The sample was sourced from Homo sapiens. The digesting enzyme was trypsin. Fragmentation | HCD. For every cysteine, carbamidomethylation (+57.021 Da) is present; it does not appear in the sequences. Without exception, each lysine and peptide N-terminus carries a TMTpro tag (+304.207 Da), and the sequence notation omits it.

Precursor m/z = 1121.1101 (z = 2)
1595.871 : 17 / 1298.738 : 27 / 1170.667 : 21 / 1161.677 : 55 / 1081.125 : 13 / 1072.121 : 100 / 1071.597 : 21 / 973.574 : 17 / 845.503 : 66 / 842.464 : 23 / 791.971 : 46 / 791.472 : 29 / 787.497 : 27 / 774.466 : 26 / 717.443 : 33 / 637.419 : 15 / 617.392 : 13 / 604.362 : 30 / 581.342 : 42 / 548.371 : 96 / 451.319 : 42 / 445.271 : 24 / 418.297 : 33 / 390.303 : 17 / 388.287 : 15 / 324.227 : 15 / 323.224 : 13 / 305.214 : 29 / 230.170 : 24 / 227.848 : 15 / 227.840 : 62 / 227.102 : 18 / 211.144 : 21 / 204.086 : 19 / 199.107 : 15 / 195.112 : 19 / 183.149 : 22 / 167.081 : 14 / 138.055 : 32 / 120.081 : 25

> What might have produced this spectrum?
IGELGAPEVWGLS(+79.97)PK (99%)

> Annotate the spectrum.
int PE-CO 199.107, int PE 227.102, tag ion 305.214, a1 390.303, b1 418.297, y1 451.319, y2 548.371, b3 604.362, y3-H3PO4 617.392, b4 717.443, b5 774.466, y5-H3PO4 787.497, b6 845.503, y6-H3PO4 973.574, b8 1071.597, p-H3PO4^2+ 1072.121, b9 1170.667, y9-H3PO4 1298.738, b13-H3PO4 1595.871

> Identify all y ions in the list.
y1 and y2.

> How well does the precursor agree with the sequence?
The calculated m/z equals 1121.1124; accordingly, the error equals -2.1 ppm.